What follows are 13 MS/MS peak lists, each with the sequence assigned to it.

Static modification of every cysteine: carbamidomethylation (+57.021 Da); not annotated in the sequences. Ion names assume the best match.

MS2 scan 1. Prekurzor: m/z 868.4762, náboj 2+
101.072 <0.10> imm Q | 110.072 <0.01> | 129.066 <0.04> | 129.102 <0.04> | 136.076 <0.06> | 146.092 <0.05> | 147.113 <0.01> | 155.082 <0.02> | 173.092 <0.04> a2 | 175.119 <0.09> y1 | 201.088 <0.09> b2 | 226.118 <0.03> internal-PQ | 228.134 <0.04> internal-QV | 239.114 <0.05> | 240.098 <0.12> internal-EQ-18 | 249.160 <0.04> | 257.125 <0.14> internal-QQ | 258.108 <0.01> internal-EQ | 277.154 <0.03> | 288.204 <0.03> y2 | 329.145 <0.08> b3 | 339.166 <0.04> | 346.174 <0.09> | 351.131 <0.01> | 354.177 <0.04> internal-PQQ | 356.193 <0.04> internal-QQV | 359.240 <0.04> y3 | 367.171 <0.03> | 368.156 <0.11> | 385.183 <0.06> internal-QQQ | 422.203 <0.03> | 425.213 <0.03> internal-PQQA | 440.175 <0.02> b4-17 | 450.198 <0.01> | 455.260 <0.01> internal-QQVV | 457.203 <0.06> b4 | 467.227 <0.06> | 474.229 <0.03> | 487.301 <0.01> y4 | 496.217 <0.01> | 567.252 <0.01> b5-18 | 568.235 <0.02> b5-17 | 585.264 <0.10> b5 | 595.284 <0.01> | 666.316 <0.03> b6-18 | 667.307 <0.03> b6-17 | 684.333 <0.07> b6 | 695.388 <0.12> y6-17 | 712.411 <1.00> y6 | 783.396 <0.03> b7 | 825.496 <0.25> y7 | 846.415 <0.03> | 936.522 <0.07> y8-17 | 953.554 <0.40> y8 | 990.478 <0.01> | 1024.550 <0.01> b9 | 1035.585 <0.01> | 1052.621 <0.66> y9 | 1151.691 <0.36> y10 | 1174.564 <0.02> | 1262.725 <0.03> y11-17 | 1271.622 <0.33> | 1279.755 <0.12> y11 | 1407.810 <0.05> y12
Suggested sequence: AEQQQVVQIPQQALR (confidence 99%)
Chemical formula: C74H126N24O24 | Error: +0.1 ppm | Observed mass: 1734.938 Da

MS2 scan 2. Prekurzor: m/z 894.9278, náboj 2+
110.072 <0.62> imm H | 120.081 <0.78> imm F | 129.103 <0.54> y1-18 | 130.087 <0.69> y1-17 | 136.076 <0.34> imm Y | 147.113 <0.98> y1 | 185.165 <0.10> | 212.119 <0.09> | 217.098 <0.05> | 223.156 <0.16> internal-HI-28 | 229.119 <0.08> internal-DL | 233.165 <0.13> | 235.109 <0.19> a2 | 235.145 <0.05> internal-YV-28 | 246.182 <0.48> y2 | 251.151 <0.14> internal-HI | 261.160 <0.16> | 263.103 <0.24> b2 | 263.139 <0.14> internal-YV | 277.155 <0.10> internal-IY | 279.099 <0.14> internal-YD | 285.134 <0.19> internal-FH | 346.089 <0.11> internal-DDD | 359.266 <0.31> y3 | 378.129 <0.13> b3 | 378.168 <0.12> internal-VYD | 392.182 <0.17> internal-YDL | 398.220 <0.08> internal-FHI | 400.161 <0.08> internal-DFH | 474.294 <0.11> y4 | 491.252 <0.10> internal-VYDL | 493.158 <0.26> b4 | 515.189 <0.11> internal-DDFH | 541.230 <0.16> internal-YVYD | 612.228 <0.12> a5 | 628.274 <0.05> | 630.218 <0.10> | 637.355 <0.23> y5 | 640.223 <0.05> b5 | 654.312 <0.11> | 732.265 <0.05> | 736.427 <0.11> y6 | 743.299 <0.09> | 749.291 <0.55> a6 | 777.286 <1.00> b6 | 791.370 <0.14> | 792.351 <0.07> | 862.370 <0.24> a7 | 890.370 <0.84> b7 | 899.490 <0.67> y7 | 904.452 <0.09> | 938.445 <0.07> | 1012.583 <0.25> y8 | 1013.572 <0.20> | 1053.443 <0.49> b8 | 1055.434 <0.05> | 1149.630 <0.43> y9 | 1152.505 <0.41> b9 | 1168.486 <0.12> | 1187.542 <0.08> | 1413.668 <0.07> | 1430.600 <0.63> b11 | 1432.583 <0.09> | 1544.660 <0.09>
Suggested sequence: FDDDFHIYVYDLVK (confidence 99%)
Chemical formula: C86H117N17O25 | Error: +0.2 ppm | Observed mass: 1787.841 Da

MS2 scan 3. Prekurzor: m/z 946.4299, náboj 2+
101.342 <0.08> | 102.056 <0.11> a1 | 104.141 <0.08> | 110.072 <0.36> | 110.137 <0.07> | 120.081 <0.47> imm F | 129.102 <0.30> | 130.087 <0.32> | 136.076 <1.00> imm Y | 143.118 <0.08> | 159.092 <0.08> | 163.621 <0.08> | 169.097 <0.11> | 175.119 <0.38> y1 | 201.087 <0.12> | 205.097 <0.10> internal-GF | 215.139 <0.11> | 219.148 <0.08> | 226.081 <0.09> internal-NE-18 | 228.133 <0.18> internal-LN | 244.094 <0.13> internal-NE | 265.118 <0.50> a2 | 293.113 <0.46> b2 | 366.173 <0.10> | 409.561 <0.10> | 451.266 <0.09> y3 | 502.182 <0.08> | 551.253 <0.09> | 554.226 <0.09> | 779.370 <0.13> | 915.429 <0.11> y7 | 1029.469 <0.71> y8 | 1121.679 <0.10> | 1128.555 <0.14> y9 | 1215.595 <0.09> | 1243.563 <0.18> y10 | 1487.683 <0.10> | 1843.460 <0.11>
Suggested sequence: EYLNEDVNGFMEYLR (confidence 99%)
Chemical formula: C84H122N20O28S | Error: -0.3 ppm | Observed mass: 1890.845 Da

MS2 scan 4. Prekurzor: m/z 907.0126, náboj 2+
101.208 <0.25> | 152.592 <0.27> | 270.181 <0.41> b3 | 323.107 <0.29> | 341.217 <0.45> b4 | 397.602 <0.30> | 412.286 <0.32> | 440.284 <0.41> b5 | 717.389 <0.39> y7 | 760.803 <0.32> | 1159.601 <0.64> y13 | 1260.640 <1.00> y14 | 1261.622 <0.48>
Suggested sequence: GLVAVITGGASGLGLATAER (confidence 90%)
Chemical formula: C78H137N23O26 | Error: +0.1 ppm | Observed mass: 1812.011 Da

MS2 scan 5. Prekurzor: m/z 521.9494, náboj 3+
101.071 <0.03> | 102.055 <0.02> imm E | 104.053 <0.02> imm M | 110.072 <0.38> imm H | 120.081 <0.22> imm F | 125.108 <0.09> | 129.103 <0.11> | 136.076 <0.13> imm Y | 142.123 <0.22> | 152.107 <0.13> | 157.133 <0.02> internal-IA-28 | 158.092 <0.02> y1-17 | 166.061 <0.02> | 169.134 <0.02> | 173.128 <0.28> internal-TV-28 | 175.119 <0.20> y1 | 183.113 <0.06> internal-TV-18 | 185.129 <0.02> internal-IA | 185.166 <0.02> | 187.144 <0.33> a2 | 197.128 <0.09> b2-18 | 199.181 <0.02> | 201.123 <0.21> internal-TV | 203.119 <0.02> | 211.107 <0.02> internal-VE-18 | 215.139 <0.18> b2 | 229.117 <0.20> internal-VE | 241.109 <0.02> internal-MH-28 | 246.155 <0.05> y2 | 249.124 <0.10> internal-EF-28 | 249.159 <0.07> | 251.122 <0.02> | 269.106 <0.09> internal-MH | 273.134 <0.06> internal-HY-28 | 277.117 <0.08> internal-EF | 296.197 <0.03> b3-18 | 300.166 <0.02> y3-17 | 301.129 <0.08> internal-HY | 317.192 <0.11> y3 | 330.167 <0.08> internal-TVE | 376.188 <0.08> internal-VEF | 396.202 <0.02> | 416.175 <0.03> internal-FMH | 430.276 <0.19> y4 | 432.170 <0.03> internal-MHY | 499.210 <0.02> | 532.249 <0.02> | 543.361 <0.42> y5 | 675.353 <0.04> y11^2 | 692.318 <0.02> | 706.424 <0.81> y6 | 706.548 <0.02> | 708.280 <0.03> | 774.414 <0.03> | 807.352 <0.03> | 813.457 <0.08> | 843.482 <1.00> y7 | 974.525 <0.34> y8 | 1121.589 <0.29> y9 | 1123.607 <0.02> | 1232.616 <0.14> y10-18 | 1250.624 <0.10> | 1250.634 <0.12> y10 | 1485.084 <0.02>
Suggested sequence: LTVEFMHYIIAAR (confidence 99%)
Chemical formula: C73H114N18O18S | Error: -1.0 ppm | Observed mass: 1562.826 Da

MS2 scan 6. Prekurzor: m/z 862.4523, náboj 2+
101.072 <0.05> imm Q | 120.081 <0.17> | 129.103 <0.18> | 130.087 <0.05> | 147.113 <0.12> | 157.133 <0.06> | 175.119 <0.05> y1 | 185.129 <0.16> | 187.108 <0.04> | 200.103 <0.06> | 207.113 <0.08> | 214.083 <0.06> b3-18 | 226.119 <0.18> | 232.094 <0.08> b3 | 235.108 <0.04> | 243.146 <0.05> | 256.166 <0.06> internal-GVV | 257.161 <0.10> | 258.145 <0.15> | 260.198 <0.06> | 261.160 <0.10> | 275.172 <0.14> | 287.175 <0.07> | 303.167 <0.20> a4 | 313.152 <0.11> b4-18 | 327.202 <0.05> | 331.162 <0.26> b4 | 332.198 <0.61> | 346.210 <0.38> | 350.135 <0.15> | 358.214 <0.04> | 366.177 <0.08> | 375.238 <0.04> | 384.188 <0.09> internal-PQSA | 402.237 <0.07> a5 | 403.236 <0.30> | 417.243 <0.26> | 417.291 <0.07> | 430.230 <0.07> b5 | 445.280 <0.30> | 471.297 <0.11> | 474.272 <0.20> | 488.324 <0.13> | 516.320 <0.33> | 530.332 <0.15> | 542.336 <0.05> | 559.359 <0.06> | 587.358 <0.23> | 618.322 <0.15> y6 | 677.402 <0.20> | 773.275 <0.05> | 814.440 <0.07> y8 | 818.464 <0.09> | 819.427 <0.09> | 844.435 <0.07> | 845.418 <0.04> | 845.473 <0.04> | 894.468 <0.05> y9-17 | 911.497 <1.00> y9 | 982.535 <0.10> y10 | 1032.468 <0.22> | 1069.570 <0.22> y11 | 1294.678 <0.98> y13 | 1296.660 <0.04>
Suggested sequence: SSGVVPQSAPPVPTASSR (confidence 99%)
Chemical formula: C73H122N22O26 | Error: -0.0 ppm | Observed mass: 1722.890 Da

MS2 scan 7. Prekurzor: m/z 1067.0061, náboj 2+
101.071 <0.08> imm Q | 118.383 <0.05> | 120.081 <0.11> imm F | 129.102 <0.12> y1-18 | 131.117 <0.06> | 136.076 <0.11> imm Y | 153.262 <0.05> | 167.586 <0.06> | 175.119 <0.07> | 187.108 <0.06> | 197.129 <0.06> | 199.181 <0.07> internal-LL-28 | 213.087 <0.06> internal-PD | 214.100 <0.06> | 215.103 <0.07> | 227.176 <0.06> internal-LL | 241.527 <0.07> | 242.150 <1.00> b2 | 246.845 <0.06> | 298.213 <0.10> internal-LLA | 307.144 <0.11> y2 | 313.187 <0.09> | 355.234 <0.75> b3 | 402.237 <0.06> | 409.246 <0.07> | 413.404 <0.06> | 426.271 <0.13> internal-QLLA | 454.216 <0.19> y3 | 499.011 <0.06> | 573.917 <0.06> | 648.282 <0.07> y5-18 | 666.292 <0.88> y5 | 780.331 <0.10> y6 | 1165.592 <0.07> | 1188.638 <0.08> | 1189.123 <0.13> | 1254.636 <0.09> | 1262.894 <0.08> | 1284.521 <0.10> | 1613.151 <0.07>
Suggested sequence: IQLLAYFGENGFNPDFCK (confidence 85%)
Chemical formula: C99H141N23O28S | Error: -2.8 ppm | Observed mass: 2131.998 Da

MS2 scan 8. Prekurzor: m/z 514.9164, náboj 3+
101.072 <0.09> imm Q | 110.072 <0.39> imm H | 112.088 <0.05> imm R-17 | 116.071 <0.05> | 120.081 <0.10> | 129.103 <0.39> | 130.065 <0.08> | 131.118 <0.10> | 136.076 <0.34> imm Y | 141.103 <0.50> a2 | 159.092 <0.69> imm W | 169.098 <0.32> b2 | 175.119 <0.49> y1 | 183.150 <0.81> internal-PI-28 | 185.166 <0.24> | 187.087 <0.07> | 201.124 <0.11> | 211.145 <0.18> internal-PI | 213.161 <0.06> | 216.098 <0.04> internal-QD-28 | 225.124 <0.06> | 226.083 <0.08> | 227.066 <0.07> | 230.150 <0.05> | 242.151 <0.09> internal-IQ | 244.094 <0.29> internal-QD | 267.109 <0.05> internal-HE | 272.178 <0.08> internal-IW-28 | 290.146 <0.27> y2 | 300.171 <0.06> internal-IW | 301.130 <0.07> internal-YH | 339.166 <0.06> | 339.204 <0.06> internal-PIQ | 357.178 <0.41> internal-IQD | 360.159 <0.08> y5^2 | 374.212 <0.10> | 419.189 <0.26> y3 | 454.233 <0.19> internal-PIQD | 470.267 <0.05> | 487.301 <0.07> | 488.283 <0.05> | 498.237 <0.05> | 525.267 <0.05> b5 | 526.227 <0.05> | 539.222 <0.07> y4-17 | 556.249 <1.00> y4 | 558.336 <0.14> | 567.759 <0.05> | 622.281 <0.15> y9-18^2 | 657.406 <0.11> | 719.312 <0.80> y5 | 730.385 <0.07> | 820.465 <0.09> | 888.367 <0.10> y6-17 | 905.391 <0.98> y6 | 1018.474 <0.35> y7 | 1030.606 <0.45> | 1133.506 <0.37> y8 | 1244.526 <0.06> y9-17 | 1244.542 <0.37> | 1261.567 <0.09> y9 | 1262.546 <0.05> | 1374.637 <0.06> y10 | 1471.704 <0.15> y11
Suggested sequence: APIQDIWYHEDR (confidence 99%)
Chemical formula: C70H99N19O21 | Error: +0.7 ppm | Observed mass: 1541.727 Da

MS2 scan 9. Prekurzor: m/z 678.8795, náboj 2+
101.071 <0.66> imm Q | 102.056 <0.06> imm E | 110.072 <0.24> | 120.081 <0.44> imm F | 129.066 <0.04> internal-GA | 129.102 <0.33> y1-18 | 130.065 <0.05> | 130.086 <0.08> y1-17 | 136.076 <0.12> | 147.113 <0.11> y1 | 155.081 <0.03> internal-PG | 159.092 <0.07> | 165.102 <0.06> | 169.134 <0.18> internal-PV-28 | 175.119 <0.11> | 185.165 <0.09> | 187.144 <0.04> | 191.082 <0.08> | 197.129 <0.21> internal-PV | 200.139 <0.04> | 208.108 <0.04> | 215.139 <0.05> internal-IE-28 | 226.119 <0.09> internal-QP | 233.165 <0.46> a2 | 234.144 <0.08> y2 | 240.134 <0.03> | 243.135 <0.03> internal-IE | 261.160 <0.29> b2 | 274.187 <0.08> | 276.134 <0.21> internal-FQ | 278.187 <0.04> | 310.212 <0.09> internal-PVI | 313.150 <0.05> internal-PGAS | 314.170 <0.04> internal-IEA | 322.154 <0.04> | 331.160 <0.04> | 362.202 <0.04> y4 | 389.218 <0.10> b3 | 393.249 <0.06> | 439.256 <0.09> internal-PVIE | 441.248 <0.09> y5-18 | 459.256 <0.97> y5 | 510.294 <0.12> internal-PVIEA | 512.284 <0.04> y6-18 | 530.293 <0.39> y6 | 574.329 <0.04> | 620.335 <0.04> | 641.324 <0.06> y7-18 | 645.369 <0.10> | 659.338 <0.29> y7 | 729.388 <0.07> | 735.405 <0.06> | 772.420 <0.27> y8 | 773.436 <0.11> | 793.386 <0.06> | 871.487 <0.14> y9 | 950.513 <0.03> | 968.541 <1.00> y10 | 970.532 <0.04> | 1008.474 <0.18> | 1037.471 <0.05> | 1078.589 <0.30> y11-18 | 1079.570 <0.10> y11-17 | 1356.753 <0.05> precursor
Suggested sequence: IFQPVIEAPGASK (confidence 99%)
Chemical formula: C63H101N15O18 | Error: -0.3 ppm | Observed mass: 1355.744 Da

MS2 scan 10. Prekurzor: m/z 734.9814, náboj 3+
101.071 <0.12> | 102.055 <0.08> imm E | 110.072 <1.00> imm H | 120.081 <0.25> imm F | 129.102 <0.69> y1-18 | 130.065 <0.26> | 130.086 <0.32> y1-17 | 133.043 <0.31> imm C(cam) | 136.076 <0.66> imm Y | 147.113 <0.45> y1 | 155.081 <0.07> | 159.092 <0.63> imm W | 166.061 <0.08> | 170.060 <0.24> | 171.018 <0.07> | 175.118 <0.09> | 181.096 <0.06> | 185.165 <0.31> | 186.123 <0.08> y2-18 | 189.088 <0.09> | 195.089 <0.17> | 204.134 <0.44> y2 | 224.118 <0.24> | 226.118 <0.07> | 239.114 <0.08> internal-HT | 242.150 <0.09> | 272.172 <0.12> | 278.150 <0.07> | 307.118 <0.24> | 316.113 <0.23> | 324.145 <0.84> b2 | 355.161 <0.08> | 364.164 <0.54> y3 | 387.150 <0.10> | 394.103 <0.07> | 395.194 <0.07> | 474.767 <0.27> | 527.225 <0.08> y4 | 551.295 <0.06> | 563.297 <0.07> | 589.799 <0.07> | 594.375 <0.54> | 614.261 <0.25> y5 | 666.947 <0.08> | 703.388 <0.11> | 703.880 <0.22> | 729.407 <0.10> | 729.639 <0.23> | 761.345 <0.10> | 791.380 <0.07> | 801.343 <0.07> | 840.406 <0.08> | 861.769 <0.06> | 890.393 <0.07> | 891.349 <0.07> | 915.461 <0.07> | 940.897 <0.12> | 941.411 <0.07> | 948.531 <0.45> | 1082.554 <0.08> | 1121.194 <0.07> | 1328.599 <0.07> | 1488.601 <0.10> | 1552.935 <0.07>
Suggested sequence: WHTGERPFMCTWSYCGK (confidence 90%)
Chemical formula: C98H135N27O26S3 | Error: -0.5 ppm | Observed mass: 2201.922 Da

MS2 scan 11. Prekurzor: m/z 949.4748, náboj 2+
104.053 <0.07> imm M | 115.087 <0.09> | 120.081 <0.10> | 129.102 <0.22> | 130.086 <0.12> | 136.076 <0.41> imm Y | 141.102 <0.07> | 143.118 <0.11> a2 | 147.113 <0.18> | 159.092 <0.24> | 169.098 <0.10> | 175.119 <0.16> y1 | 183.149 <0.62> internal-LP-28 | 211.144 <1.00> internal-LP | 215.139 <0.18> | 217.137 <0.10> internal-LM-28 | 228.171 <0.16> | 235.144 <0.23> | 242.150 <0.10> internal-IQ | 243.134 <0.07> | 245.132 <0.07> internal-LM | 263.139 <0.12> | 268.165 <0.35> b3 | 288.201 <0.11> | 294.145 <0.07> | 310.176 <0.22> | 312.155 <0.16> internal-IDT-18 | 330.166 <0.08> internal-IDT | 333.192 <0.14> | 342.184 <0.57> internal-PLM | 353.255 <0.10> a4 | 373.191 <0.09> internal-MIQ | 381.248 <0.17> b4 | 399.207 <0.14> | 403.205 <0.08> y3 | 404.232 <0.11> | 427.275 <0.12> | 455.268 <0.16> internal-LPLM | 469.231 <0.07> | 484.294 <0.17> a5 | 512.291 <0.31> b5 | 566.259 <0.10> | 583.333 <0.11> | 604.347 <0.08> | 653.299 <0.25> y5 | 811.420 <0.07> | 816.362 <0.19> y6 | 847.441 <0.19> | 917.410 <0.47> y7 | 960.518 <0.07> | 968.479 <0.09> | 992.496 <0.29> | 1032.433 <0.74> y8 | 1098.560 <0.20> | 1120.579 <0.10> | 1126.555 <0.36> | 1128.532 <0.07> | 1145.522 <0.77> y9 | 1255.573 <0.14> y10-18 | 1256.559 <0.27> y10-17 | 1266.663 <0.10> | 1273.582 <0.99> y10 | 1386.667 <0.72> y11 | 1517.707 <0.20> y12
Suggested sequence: GLPLMIQIDTYSYNNR (confidence 99%)
Chemical formula: C84H132N22O26S | Error: -2.8 ppm | Observed mass: 1896.935 Da

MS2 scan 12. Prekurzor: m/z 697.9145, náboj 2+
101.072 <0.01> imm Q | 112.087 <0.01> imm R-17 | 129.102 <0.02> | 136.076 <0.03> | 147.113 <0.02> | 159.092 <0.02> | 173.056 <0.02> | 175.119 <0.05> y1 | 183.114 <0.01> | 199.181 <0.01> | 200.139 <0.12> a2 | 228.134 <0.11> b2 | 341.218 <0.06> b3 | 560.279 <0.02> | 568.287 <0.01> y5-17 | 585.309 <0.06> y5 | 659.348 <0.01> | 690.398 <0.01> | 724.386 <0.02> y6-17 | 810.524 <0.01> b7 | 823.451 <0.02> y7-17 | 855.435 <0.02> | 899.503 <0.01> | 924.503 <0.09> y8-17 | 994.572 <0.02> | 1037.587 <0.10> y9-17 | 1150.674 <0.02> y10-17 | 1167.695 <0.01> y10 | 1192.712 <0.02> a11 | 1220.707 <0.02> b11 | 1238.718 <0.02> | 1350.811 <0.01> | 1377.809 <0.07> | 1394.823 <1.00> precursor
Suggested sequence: NLIITVRPANQR (confidence 90%)
Chemical formula: C60H107N21O17 | Error: -0.7 ppm | Observed mass: 1393.814 Da

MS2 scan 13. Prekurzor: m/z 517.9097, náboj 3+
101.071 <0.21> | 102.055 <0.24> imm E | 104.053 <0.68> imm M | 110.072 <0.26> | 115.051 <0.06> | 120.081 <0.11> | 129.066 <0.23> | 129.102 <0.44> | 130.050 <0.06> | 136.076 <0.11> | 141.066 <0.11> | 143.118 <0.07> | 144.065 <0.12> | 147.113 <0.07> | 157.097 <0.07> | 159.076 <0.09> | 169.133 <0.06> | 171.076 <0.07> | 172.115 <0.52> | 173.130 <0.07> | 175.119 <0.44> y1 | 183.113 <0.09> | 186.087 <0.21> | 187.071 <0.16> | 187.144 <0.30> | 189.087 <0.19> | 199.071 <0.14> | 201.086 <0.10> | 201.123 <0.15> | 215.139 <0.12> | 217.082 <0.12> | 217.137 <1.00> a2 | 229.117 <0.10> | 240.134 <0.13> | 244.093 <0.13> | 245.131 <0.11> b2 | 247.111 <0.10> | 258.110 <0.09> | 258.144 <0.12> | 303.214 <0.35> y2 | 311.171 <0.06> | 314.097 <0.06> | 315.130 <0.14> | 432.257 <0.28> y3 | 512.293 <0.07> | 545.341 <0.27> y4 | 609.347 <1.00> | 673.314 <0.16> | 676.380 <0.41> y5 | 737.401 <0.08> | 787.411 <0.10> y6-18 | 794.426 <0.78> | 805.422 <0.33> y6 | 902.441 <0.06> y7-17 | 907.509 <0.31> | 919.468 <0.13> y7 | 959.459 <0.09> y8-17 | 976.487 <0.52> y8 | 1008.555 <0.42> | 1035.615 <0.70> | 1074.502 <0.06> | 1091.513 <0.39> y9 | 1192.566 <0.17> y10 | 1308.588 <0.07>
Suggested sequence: MLDTDGNEMIEKR (confidence 99%)
Chemical formula: C62H106N18O24S2 | Error: +0.3 ppm | Observed mass: 1550.707 Da

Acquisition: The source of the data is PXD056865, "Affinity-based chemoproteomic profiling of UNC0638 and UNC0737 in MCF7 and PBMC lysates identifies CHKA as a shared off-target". The sample derives from Homo sapiens. Proteolysis: trypsin. Acquisition was done on Q Exactive. Fragment peaks have been charge-reduced to 1+ wherever their charge could be determined.